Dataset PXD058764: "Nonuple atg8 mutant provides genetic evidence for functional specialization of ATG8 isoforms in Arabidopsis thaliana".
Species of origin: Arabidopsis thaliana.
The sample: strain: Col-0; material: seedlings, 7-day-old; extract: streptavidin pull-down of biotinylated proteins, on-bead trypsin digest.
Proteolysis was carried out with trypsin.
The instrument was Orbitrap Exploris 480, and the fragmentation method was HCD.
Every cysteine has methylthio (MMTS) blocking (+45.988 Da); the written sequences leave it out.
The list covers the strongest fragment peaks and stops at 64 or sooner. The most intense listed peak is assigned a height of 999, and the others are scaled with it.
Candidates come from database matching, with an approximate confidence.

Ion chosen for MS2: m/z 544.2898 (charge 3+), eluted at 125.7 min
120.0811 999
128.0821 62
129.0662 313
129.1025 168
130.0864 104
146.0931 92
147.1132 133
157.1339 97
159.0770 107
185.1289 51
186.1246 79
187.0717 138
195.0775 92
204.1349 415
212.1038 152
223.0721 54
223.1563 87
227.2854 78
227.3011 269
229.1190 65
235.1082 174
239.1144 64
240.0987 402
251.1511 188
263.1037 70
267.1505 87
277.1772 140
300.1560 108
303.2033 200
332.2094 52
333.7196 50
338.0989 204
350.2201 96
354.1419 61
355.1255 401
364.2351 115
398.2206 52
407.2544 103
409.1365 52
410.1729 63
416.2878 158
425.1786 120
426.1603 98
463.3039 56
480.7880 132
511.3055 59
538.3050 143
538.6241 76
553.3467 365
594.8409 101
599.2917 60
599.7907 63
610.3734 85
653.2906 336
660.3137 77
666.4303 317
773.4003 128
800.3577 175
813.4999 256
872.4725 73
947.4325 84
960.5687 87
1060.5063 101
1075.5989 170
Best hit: QQDALDFFLHLVGK
Confidence in the match: 0.99
Modifications: none
Elemental formula: C76H115N19O21
Calculated mass: 1629.8515 Da
Residues the ladder does not order: Q1-A4
Fragment ions: 120.0811 imm(F); 129.1025 y1-H2O; 130.0864 y1-NH3; 147.1132 y1; 157.1339 internal AL-CO; 159.0770 internal DA-CO; 185.1289 internal AL; 186.1246 y2-H2O; 187.0717 internal DA; 204.1349 y2; 223.1563 internal LH-CO; 229.1190 internal LD; 235.1082 internal DF-CO; 239.1144 b2-H2O; 240.0987 b2-NH3; 251.1511 internal LH; 263.1037 internal DF; 277.1772 y5++; 300.1560 internal DAL; 303.2033 y3; 333.7196 y6++; 350.2201 internal HLV; 354.1419 b3-H2O; 355.1255 b3-NH3; 364.2351 internal LHL; 398.2206 internal FLH; 407.2544 y7++; 410.1729 internal DFF; 416.2878 y4; 425.1786 b4-H2O; 426.1603 b4-NH3; 463.3039 internal LHLV; 480.7880 y8++; 511.3055 internal FLHL; 538.3050 y9++; 553.3467 y5; 594.8409 y10++; 599.2917 b10-H2O++; 599.7907 b10-H2O++ isotope; 653.2906 b6-H2O; 666.4303 y6; 800.3577 b7-H2O; 813.4999 y7; 947.4325 b8-H2O; 960.5687 y8; 1060.5063 b9-H2O; 1075.5989 y9